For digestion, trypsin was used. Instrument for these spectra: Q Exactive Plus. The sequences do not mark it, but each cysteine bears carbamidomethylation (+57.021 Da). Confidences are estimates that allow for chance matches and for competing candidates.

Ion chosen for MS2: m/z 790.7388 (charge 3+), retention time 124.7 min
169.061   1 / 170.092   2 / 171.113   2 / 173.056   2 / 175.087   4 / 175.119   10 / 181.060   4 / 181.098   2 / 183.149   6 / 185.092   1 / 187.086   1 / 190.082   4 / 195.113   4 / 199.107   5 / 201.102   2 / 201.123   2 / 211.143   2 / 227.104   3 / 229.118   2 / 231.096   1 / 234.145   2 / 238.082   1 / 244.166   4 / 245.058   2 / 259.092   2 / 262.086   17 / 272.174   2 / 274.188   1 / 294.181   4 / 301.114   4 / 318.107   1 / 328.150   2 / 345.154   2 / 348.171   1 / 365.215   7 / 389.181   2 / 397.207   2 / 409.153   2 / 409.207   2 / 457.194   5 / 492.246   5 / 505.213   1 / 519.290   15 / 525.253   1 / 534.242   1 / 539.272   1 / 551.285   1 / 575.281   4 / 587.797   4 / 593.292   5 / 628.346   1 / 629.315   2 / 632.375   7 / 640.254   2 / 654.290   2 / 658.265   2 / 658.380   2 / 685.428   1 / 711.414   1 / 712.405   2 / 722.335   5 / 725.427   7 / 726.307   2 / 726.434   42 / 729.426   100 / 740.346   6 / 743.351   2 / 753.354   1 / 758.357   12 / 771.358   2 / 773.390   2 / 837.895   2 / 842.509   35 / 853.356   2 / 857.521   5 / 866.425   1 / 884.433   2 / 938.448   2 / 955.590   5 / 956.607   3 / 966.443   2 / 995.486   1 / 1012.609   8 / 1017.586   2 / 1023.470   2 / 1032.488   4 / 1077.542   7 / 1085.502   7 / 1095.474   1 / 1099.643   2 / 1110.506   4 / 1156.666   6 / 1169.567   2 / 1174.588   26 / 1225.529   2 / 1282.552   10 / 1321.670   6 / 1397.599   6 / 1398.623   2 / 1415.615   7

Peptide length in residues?
23 residues in total.

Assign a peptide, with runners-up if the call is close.
- EPLSTTEPTEEGSGILPLGSVTR (99%)

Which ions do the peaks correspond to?
- 171.113: internal GI
- 175.119: y1
- 183.149: internal PL-CO
- 199.107: a2
- 201.123: internal LS
- 211.143: internal PL
- 227.104: b2
- 231.096: internal TE
- 259.092: internal EE
- 328.150: internal TEP
- 365.215: y7(2+)
- 409.207: b4-H2O
- 457.194: internal EPTE
- 519.290: y5
- 629.315: b6
- 632.375: y6
- 711.414: y7-H2O
- 712.405: y7-NH3
- 729.426: y7
- 740.346: b7-H2O
- 758.357: b7
- 842.509: y8
- 938.448: b9-H2O
- 955.590: y9
- 1012.609: y10
- 1085.502: b10
- 1099.643: y11
- 1156.666: y12
- 1397.599: b14-H2O
- 1415.615: b14